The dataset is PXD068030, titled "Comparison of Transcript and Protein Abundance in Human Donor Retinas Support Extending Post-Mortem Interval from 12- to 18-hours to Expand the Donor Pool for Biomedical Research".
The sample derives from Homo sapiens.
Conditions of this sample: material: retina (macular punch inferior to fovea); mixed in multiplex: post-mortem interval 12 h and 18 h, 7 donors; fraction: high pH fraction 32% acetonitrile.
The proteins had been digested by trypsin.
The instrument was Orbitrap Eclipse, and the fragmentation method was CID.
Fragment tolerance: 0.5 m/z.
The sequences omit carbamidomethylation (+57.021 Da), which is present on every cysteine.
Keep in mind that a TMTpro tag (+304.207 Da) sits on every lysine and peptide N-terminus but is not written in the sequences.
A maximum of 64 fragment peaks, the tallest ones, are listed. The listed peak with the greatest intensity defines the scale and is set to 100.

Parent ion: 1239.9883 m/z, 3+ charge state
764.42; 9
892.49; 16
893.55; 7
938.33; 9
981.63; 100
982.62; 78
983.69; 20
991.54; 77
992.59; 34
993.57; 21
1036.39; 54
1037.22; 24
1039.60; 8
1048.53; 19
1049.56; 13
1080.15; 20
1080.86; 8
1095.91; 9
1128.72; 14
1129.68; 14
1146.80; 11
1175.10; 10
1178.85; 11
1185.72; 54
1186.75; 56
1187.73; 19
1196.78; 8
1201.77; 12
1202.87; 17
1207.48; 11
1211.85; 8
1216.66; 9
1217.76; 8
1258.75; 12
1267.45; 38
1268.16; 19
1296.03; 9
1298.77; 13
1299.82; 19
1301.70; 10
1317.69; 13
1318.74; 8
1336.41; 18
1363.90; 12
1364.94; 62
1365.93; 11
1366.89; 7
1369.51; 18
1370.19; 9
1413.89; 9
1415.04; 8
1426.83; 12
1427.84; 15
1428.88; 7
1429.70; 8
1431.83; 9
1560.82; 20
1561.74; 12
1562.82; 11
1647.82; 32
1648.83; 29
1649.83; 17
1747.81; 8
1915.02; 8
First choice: LCADGAVGPATNESPGIDYVQIGFPPLLSIVSR (probable)
PTMs: only the fixed ones
Calculated monoisotopic mass: 3716.9408 Da
Intensity explained: 56%
Cleavages seen: 15 of 32
Source protein: Gem-associated protein 2 (GEMIN2, O14893)
Position in protein: 153-185
Species: Homo sapiens
Precursor neutral mass: 3716.943 Da
Stretches of unproven order: L1-D4, G5-A6, P9-A10, P15-I17, D18-V20, P25-R33
Peak labels:
764.42 b4+
892.49 b6+
981.63 y9+
982.62 y9+ 13C
991.54 b7+
992.59 b7+ 13C
1036.39 y19++
1048.53 b8+
1049.56 b8+ 13C
1128.72 y10+
1146.80 b20++
1185.72 y11+
1216.66 b10+
1217.76 b10+ 13C
1267.45 b22++
1298.77 y12+
1317.69 b11+
1318.74 b11+ 13C
1369.51 b24++
1413.89 y27++
1426.83 y13+
1431.83 b12+
1560.82 b13+
1561.74 b13+ 13C
1647.82 b14+
1648.83 b14+ 13C
1915.02 b17+